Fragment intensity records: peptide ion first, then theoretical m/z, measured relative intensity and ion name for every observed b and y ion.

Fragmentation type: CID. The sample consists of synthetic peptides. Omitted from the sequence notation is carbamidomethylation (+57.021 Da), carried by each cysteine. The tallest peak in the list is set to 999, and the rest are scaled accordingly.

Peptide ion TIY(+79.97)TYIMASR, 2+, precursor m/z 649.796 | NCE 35
215.139=100 (b2)
262.151=140 (y2)
333.188=160 (y3)
458.169=220 (b3)
464.229=549 (y4)
542.730=10 (y8++)
559.216=120 (b4)
577.313=300 (y5)
599.272=90 (y9++)
722.280=80 (b5)
740.376=180 (y6)
835.364=150 (b6)
841.424=260 (y7)
966.404=40 (b7)
1037.441=180 (b8)
1084.453=999 (y8)
1124.473=20 (b9)
1197.537=10 (y9)

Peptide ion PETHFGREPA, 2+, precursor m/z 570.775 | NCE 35
187.108=110 (y2)
227.103=170 (b2)
328.150=120 (b3)
407.204=250 (y7++)
413.204=60 (b7++)
457.728=929 (y8++)
465.209=180 (b4)
472.251=60 (y4)
477.725=300 (b8++)
522.249=160 (y9++)
526.251=270 (b9++)
529.273=779 (y5)
612.278=250 (b5)
669.299=30 (b6)
676.341=999 (y6)
813.400=410 (y7)
825.400=100 (b7)
914.448=400 (y8)
954.443=330 (b8)
1043.490=40 (y9)

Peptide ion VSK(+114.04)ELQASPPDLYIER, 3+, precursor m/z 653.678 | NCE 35
400.219=20 (b6++)
417.246=10 (y3)
435.738=20 (b7++)
453.240=20 (y7++)
479.254=90 (b8++)
501.766=999 (y8++)
527.780=30 (b9++)
545.282=70 (y9++)
558.288=10 (b4)
580.309=50 (y4)
633.820=20 (b11++)
644.830=50 (y11++)
671.372=20 (b5)
690.362=10 (b12++)
693.393=10 (y5)
701.372=20 (y12++)
771.894=20 (b13++)
799.431=40 (b6)
808.420=10 (y6)
828.436=10 (b14++)
870.468=50 (b7)
886.963=30 (y14++)
905.473=100 (y7)
930.479=20 (y15++)
957.500=250 (b8)
1002.525=170 (y8)
1089.557=20 (y9)
1160.595=10 (y10)

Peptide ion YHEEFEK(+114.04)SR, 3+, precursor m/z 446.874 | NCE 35
175.119=60 (y1)
252.648=180 (y3++)
262.151=729 (y2)
280.111=120 (b4++)
301.130=390 (b2)
317.169=70 (y4++)
353.645=120 (b5++)
390.704=400 (y5++)
418.167=210 (b6++)
430.172=110 (b3)
504.289=999 (y3)
519.746=190 (y7++)
539.235=450 (b7++)
559.215=430 (b4)
582.751=40 (b8++)
588.276=170 (y8++)
633.331=260 (y4)
706.283=350 (b5)
780.400=30 (y5)
835.326=170 (b6)

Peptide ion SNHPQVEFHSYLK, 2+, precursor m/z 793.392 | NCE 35
260.197=20 (y2)
339.141=150 (b3)
423.260=30 (y3)
510.292=90 (y4)
511.769=20 (y8++)
538.749=30 (b9++)
564.253=40 (b5)
582.265=90 (b10++)
624.325=190 (y10++)
647.351=90 (y5)
663.321=210 (b6)
692.854=599 (y11++)
720.339=480 (b12++)
749.875=20 (y12++)
923.462=120 (y7)
939.432=60 (b8)
1022.531=80 (y8)
1076.491=90 (b9)
1150.589=60 (y9)
1163.523=30 (b10)
1247.642=999 (y10)
1326.586=40 (b11)
1439.670=30 (b12)

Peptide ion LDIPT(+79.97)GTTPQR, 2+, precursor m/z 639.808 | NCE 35
229.118=20 (b2)
342.202=90 (b3)
400.230=70 (y3)
420.684=130 (y7++)
439.255=10 (b4)
469.211=999 (y8++)
501.278=60 (y4)
525.753=290 (y9++)
583.266=20 (y10++)
778.338=10 (b7)
840.361=40 (y7)
937.414=450 (y8)
1050.498=10 (y9)
1104.497=10 (b10)

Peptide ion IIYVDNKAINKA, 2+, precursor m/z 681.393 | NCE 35
218.150=30 (y2)
227.175=80 (b2)
332.193=80 (y3)
390.239=110 (b3)
423.740=20 (b7++)
437.243=30 (y8++)
445.277=40 (y4)
486.777=50 (y9++)
489.307=120 (b4)
515.800=50 (b9++)
516.314=100 (y5)
568.309=999 (y10++)
572.822=50 (b10++)
604.334=120 (b5)
624.851=160 (y11++)
636.869=320 (b11++)
644.409=70 (y6)
718.377=10 (b6)
758.452=320 (y7)
846.472=50 (b7)
873.479=290 (y8)
917.509=90 (b8)
972.547=190 (y9)
1030.593=250 (b9)
1135.611=340 (y10)
1144.636=110 (b10)

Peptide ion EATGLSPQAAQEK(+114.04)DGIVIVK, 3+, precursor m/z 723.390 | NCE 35
246.181=10 (y2)
359.156=40 (b4)
458.334=20 (y4)
472.240=30 (b5)
493.306=40 (y8++)
557.827=30 (y9++)
559.272=20 (b6)
621.856=40 (y10++)
628.439=40 (y6)
657.375=370 (y11++)
692.893=50 (y12++)
743.466=40 (y7)
756.923=10 (y13++)
770.866=10 (b14++)
805.449=579 (y14++)
848.965=999 (y15++)
905.453=190 (b17++)
926.458=10 (b10)
934.018=280 (y17++)
984.542=110 (y18++)
985.604=260 (y8)

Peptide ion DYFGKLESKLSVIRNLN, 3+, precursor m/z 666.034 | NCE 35
279.098=210 (b2)
408.240=20 (y7++)
426.166=60 (b3)
427.208=20 (b7++)
464.782=40 (y8++)
483.187=50 (b4)
516.289=190 (y4)
528.830=40 (y9++)
534.772=40 (b9++)
572.346=390 (y10++)
591.314=350 (b10++)
611.282=40 (b5)
629.373=629 (y5)
634.830=140 (b11++)
636.867=100 (y11++)
684.364=140 (b12++)
693.409=210 (y12++)
724.366=80 (b6)
728.441=390 (y6)
740.906=30 (b13++)
757.457=160 (y13++)
785.967=599 (y14++)
815.473=999 (y7)
818.956=120 (b14++)
853.409=320 (b7)
859.502=380 (y15++)
875.978=110 (b15++)
928.557=400 (y8)
932.520=579 (b16++)
940.441=100 (b8)
941.033=50 (y16++)
1056.652=10 (y9)
1068.536=160 (b9)
1143.684=20 (y10)
1181.620=20 (b10)

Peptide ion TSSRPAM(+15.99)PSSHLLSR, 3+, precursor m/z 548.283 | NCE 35
175.119=214 (y1)
189.087=71 (b2)
216.614=71 (b4++)
244.663=143 (y4++)
262.151=214 (y2)
276.119=143 (b3)
300.659=71 (b6++)
313.193=357 (y5++)
356.709=214 (y6++)
374.176=642 (b7++)
375.235=571 (y3)
400.225=143 (y7++)
422.703=71 (b8++)
432.220=285 (b4)
448.751=928 (y8++)
466.219=428 (b9++)
488.319=856 (y4)
509.735=214 (b10++)
522.269=285 (y9++)
578.264=214 (b11++)
600.310=143 (b6)
606.314=285 (y11++)
625.378=428 (y5)
634.806=428 (b12++)
684.364=285 (y12++)
691.348=214 (b13++)
712.410=714 (y6)
727.880=999 (y13++)
734.864=71 (b14++)
747.345=714 (b7)
771.396=357 (y14++)
799.442=143 (y7)
896.495=714 (y8)
1018.462=71 (b10)